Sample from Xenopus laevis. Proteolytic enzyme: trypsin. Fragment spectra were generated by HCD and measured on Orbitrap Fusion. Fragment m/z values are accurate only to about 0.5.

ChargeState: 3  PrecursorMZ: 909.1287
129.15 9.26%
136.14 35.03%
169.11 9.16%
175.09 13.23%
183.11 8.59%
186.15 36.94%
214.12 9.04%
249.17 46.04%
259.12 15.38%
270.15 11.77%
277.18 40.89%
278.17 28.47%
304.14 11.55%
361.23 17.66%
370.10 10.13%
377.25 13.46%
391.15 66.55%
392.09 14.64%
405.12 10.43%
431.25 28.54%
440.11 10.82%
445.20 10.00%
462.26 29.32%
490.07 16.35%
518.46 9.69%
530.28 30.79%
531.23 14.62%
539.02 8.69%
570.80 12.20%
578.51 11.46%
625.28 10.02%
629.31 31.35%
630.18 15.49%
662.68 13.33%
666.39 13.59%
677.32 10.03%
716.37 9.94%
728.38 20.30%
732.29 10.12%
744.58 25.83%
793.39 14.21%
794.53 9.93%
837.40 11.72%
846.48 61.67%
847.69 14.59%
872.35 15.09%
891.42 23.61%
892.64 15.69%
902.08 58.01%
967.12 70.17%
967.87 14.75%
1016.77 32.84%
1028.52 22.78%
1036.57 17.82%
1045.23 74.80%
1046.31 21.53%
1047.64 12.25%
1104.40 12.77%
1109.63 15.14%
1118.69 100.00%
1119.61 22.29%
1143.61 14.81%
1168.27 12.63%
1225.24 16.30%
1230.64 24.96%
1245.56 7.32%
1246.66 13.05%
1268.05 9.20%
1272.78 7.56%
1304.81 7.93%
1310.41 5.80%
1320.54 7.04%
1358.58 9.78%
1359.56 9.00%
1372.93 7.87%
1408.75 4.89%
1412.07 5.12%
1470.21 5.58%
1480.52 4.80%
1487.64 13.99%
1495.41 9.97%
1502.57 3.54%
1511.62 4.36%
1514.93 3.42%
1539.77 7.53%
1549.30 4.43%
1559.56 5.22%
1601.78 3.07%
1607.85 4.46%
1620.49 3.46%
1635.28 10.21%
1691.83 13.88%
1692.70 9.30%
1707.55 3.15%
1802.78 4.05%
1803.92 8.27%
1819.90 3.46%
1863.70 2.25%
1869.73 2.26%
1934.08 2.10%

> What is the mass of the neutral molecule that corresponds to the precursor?
2724.364 Da, where the mass equals 3 times (m/z − 1.00728).

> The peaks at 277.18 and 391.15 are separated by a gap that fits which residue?
The gap amounts to 113.97; the matching residue is asparagine (N) at residue mass 114.04.

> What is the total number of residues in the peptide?
Its length is 24 residues.

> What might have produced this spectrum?
IYNVFGVIQGFEQSDHYVVVGAQR, probability 99%

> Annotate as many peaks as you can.
imm Y at 136.14 | y1 at 175.09 | a2 at 249.17 | b2-H2O at 259.12 | b2 at 277.18 | b3 at 391.15 | b3 13C at 392.09 | y4 at 431.25 | a4 at 462.26 | y5 at 530.28 | y5 13C at 531.23 | y6 at 629.31 | y6 13C at 630.18 | b6-NH3 at 677.32 | y7 at 728.38 | y13^2+ at 744.58 | b7 at 793.39 | y15-H2O^2+ at 837.40 | y15^2+ at 846.48 | y8 at 891.42 | y17^2+ at 967.12 | y18^2+ at 1016.77 | y9 at 1028.52 | y19^2+ at 1045.23 | y20-H2O^2+ at 1109.63 | y20^2+ at 1118.69 | y10 at 1143.61 | y21^2+ at 1168.27 | y22^2+ at 1225.24 | y11 at 1230.64 | y12 at 1358.58 | y12 13C at 1359.56 | y13 at 1487.64 | y15 at 1691.83 | y15 13C at 1692.70 | y16-NH3 at 1802.78 | y16 at 1819.90

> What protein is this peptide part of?
Transferrin receptor protein 1 (tfrc.L, A0A1L8G9X7), residues 397 to 420.

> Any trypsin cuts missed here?
Zero.

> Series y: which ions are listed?
y1, y4, y5, y6, y7, y8, y9, y10, y11, y12, y13, y15, y16, y17, y18, y19, y20, y21 and y22.